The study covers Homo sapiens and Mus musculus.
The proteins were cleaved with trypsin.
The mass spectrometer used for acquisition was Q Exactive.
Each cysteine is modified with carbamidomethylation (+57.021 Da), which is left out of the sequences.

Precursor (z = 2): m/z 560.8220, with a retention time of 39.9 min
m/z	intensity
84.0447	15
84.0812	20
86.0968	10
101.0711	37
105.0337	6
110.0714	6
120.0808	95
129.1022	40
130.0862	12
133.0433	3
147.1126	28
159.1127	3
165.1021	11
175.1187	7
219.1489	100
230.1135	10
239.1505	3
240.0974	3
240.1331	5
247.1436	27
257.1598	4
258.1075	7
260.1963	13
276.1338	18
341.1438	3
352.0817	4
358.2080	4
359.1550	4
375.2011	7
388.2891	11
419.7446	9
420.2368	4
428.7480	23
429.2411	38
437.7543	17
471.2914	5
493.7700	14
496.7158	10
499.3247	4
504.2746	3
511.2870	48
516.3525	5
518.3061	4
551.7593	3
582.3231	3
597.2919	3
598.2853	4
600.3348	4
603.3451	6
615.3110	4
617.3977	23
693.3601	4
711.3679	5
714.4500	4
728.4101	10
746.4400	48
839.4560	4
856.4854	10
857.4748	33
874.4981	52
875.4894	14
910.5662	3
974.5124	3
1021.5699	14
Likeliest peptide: VFQETQKLK
Confidence: high, 99%
Chemical formula: C51H85N13O15; Calculated monoisotopic mass: 1119.6288 Da; Precursor error: +0.6 ppm; Intensity explained: 82%; Cleavages seen: 8 of 8; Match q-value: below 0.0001; Stretches of unproven order: none
Peak labels: {"219.15": "a2", "120.08": "immonium F", "874.50": "y7", "511.29": "y8²⁺", "746.44": "y6", "129.10": "y1-H2O", "429.24": "y7-NH3²⁺", "101.07": "immonium Q", "857.47": "y7-NH3", "147.11": "y1", "247.14": "b2", "617.40": "y5", "428.75": "y7-H2O²⁺", "84.08": "immonium K-NH3", "276.13": "int FQ", "437.75": "y7²⁺", "84.04": "immonium E-H2O", "1021.57": "y8", "260.20": "y2", "130.09": "y1-NH3", "388.29": "y3", "856.49": "y7-H2O", "86.10": "immonium L/I", "230.11": "int TQ", "258.11": "int QE", "375.20": "b3", "516.35": "y4", "471.29": "int TQKL", "257.16": "int QK", "358.21": "int TQK", "359.16": "int QET", "499.32": "y4-NH3", "240.10": "int QE-H2O", "341.14": "int QET-H2O"}